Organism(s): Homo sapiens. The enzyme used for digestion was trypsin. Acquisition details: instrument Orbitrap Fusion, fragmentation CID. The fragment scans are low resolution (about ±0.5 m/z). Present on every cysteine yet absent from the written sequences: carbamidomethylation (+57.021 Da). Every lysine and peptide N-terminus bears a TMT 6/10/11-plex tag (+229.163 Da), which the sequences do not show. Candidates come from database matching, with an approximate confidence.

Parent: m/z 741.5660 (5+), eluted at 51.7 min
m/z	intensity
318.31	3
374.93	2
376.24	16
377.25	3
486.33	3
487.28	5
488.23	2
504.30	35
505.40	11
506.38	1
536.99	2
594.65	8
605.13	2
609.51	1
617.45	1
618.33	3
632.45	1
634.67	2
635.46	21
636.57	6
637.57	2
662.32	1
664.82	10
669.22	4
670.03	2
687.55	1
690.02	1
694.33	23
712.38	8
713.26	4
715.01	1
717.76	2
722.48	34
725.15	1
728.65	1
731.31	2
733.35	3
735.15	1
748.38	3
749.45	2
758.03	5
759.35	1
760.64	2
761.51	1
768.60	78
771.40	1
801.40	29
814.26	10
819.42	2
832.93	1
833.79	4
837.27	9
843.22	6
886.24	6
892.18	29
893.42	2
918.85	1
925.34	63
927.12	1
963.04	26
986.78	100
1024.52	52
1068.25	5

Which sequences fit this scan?
IRLDETDDPDDYGDRESGCSFVLALMQK
Estimated confidence: 0.99
Alternatives: none

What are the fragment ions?
b14^2 = 925.34 | y2 = 504.30 | b21^3 = 892.18 | y5-H2O or y19-H2O^3 = 801.40 | y3 = 635.46 | y1 = 376.24 | y2 13C = 505.40 | b16^3 = 712.38 | y3 13C = 636.57 | b11^2 = 758.03 | b16^2 = 1068.25 | y2-NH3 = 487.28 | y1 13C = 377.25 | y3-NH3 = 618.33 | y4 = 748.38 | y2-H2O = 486.33 | y3^2 = 318.31 | y5 = 819.42 | y2-NH3 13C = 488.23 | y4 13C = 749.45

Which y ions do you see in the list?
y1, y2, y3, y4 and y5.